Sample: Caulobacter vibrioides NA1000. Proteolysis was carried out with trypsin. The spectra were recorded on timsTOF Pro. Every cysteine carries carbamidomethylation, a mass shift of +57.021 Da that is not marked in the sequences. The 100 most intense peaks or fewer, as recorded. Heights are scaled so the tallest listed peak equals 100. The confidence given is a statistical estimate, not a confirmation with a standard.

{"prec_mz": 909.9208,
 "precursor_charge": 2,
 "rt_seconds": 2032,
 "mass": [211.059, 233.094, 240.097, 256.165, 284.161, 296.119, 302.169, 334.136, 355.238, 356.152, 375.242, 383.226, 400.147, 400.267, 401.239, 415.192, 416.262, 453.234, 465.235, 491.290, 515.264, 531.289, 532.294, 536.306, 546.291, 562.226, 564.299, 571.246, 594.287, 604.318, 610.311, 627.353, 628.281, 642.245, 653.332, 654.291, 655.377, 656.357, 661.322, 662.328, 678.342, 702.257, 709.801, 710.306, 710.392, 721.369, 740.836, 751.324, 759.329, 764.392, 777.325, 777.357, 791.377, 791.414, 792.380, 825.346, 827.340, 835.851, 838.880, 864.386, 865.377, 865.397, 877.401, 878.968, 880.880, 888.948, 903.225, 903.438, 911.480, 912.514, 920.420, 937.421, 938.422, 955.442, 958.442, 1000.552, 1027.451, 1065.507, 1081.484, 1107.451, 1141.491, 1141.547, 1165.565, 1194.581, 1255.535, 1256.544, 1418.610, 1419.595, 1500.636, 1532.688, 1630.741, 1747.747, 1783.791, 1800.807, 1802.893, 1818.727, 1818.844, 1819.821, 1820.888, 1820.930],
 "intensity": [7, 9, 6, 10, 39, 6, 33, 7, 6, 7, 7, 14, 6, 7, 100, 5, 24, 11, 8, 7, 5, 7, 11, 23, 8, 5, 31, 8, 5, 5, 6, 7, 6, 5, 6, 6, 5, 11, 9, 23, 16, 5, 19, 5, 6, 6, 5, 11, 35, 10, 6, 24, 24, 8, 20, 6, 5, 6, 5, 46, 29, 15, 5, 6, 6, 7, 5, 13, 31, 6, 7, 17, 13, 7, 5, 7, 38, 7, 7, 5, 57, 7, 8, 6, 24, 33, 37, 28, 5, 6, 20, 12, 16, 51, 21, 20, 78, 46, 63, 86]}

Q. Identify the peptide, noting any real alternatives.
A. STIVYNNYSDMDQLR
Confidence: confident

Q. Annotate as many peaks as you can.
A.
- b3-H2O+, 284.16
- b3+, 302.17
- b4-H2O+, 383.23
- b4+, 401.24
- y3+, 416.26
- y4+, 531.29
- a5+, 536.31
- b5-H2O+, 546.29
- b5+, 564.30
- y9++, 571.25
- y10++, 628.28
- b6-NH3+, 661.32
- y5+, 662.33
- b6+, 678.34
- y11++, 709.80
- y11++ M+1, 710.31
- y12++, 759.33
- y6+, 777.36
- y7+, 864.39
- y7+ M+1, 865.40
- b8+, 955.44
- y8+, 1027.45
- y9+, 1141.49
- y10+, 1255.54
- y10+ M+1, 1256.54
- y11+, 1418.61
- y12-NH3+, 1500.64
- y13+, 1630.74

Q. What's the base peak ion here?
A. The peak at m/z 401.239 is assigned to b4+, which represents the first 4 residues (STIV), charge 1+.